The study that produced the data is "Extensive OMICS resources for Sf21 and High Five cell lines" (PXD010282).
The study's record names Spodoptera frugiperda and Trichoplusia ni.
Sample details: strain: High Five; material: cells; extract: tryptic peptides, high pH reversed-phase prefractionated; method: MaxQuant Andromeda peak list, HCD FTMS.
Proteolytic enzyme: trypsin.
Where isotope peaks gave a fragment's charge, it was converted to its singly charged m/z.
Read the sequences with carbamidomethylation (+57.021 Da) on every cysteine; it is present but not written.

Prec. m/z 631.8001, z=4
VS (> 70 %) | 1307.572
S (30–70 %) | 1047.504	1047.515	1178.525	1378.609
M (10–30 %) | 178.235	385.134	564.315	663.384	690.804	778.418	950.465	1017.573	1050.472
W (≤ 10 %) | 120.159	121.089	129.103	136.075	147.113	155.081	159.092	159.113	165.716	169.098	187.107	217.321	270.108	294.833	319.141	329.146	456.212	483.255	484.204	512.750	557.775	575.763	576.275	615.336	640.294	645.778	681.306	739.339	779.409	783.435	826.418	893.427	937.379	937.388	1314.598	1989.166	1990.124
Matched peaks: y1 +K (147.11), y5 (564.32), y6 +V (663.38), y7 +N[Deamidated] (778.42), y8 +D (893.43), y9 +G (950.47), y10 +P (1047.52), b2 +SV (187.11), b8 (937.38), b9 +L (1050.47), b10 +Q (1178.53), b11 +E (1307.57), b12 +A (1378.61), b13++ +V (739.34), y1-H2O (129.10), b2-H2O (169.10), b11-NH3++ (645.78), b12-NH3++ (681.31), a2 (159.11), int PG (155.08), int PGD (270.11), int GFN (319.14), int QEA (329.15), int PGDN[Deamidated] (385.13), int PGDN[Deamidated]V (484.20)
Suggested sequence: SVEM[Oxidation]HHEALQEAVPGDN[Deamidated]VGFNVK (0.95)
Mods: oxidation on M4 and deamidation on N17; Formula: C108H166N30O38S; Calculated mass: 2523.1700 Da; Cleavages seen: 13 of 22; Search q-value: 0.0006; Order not fixed by the main ion series: S1-V2, E3-A8, G19-V22